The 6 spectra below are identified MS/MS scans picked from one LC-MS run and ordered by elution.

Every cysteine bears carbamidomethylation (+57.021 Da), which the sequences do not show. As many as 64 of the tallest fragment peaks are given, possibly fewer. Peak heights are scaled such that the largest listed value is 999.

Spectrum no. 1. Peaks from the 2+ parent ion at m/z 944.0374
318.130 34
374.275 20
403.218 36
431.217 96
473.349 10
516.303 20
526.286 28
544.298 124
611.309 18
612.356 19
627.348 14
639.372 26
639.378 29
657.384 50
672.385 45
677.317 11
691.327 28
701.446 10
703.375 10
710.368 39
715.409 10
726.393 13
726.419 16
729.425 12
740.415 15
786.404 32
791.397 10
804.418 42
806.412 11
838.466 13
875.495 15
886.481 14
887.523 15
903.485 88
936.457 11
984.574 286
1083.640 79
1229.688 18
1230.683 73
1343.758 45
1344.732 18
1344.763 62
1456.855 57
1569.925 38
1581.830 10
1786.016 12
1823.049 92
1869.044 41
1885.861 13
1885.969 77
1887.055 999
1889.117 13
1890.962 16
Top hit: TSEIILM(ox)VPGEDIVVKK
Certainty: 99%
Annotation:
ion	m/z
b3	318.130
y3	374.275
a4	403.218
b4	431.217
y4	473.349
a5	516.303
b5-H2O	526.286
b5	544.298
int PGEDIV	611.309
b6-H2O	639.372
b6	657.384
y12²⁺	672.385
y6	701.446
b7-CH4SO	740.415
b7-H2O	786.404
b7	804.418
a8	875.495
y8	887.523
b8	903.485
y9	984.574
y10	1083.640
y11	1230.683
y12	1343.758
y12+i	1344.763
y13	1456.855
y14	1569.925
y16	1786.016
precursor	1887.055

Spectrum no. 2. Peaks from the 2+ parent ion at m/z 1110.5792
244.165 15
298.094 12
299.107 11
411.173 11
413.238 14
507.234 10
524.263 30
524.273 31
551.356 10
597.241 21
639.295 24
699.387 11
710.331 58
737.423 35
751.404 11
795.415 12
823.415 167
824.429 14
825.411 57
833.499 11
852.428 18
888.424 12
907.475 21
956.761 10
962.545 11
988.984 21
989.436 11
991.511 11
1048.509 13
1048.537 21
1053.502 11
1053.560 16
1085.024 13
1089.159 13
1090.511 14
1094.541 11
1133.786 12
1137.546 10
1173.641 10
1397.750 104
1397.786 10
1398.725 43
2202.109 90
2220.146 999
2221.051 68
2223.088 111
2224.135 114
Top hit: CHIIDALPQPGGQLAELYPK
Certainty: 90%
Annotation:
ion	m/z
y2	244.165
b2	298.094
b3	411.173
int IIDA	413.238
b4	524.263
b5	639.295
y13²⁺	699.387
b6	710.331
b7	823.415
b17²⁺	907.475
b18²⁺	988.984
b9	1048.537
y13	1397.750
precursor	2220.146

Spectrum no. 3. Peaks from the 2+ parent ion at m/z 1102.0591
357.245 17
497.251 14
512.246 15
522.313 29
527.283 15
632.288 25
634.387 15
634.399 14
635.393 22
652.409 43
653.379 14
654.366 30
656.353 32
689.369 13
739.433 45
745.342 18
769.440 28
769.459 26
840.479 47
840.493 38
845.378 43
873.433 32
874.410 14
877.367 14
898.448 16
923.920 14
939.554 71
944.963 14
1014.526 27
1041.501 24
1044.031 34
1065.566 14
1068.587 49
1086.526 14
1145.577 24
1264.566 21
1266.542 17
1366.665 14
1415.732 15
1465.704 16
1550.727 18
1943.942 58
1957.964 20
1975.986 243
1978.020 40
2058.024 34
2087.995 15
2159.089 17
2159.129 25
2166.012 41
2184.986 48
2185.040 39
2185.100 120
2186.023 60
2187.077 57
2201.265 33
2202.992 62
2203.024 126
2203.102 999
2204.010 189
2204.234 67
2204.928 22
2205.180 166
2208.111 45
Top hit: NLPLTLSGDFNLTDDTEPIK
Certainty: 90%
Annotation:
ion	m/z
y3	357.245
b6-H2O	634.387
b6	652.409
b7	739.433
y16-H2O²⁺	874.410
y10	1145.577
b18	1943.942
y18-H2O	1957.964
y18	1975.986

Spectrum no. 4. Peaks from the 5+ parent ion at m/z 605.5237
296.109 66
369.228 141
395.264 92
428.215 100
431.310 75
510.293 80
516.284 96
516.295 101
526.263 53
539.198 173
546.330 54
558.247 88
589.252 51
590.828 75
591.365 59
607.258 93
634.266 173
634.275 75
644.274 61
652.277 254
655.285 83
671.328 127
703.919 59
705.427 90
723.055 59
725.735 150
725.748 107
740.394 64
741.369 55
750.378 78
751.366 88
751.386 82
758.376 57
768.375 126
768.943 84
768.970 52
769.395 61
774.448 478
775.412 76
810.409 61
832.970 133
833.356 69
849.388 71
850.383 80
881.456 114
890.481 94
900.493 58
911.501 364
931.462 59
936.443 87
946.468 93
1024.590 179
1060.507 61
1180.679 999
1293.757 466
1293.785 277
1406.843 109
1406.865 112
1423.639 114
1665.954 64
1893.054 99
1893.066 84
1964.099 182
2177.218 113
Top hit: LCYNTPTPIALDEELIGVIHLDDKKR
Certainty: 99%
Annotation:
ion	m/z
int PIAL	395.264
y3	431.310
int PIALD	510.293
y4	546.330
b5-H2O	634.266
b5	652.277
y12²⁺	703.919
y6	774.448
y14²⁺	832.970
b7-NH3	833.356
b7	850.383
y15²⁺	890.481
y7	911.501
y8	1024.590
b9	1060.507
y10	1180.679
y11	1293.757
y12	1406.843
y16	1893.054
y17	1964.099

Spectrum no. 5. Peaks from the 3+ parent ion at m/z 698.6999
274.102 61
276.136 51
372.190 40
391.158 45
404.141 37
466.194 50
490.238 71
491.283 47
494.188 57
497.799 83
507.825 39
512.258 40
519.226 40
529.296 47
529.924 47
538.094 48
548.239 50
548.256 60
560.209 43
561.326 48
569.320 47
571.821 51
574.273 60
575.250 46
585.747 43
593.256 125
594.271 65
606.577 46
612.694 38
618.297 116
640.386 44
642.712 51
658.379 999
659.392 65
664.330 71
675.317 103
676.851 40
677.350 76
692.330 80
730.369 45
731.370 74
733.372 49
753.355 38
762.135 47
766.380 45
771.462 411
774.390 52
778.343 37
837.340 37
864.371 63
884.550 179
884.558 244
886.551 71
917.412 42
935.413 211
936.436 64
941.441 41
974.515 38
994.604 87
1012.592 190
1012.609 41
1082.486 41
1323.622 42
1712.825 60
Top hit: SADYGVVGDAFQIIPALTEK
Certainty: 99%
Annotation:
ion	m/z
b3	274.102
int FQ	276.136
a5	466.194
b5	494.188
y9-H2O²⁺	497.799
y5	561.326
y10-NH3²⁺	571.821
b6-H2O	575.250
b6	593.256
y6	658.379
a7	664.330
b7	692.330
y7	771.462
b9	864.371
y8	884.550
b10-H2O	917.412
b10	935.413
y9-H2O	994.604
y9	1012.609
b11	1082.486
b13	1323.622

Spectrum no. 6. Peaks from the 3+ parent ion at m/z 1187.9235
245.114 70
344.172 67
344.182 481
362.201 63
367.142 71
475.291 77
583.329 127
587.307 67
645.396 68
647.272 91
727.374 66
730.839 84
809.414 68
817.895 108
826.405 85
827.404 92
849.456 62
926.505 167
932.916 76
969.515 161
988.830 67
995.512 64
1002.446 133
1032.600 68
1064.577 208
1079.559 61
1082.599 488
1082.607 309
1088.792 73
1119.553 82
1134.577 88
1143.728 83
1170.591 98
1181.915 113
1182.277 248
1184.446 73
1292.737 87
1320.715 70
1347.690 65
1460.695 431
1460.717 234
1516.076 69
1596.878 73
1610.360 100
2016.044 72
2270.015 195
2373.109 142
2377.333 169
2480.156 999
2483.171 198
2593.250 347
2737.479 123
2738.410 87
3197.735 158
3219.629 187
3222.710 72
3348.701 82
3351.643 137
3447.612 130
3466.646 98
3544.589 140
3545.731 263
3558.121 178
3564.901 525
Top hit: LVANGWNTLLPINQYTESSPDNSSWEGLLGSAK
Certainty: 90%
Annotation:
ion	m/z
y4	362.201
y5	475.291
y7	645.396
y16²⁺	817.895
y18²⁺	932.916
b9	969.515
b10-H2O	1064.577
b10	1082.599
y11	1134.577
precursor-H2O³⁺	1181.915
b12	1292.737
y14	1460.695
y21	2270.015
y23	2480.156
y24	2593.250

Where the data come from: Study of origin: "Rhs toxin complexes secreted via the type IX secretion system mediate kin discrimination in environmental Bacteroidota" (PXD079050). Sample from Chryseobacterium nematophagum. Sample details: material: culture supernatant (secreted proteins); time: overnight culture; extract: TCA precipitation. The digestion used trypsin. Acquisition instrument: timsTOF HT.